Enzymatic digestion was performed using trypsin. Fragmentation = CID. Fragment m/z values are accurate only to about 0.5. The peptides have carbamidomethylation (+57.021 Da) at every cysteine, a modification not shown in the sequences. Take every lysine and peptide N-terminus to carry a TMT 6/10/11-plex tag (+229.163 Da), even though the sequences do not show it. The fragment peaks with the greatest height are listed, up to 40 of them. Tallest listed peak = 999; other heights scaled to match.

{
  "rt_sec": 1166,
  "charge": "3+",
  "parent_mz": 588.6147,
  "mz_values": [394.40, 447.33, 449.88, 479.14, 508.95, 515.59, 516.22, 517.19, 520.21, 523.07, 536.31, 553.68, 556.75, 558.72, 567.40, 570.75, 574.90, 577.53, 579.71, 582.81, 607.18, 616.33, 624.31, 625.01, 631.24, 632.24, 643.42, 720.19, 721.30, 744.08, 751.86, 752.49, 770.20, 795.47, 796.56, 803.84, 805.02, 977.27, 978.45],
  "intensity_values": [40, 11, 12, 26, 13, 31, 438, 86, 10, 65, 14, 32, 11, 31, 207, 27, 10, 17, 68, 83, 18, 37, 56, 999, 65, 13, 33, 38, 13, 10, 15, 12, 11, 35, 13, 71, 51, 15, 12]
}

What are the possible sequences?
{"GGGDDRQELQGCSR": "99%"}

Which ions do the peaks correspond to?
{"y4": 479.14, "b4": 516.22, "b4 M+1": 517.19, "y9(2+)": 567.40, "b9(2+)": 579.71, "precursor-H2O(3+)": 582.81, "y10(2+)": 625.01, "b5": 631.24, "b5 M+1": 632.24, "b10(2+)": 643.42, "y6": 720.19, "y6 M+1": 721.30, "b13(2+)": 795.47}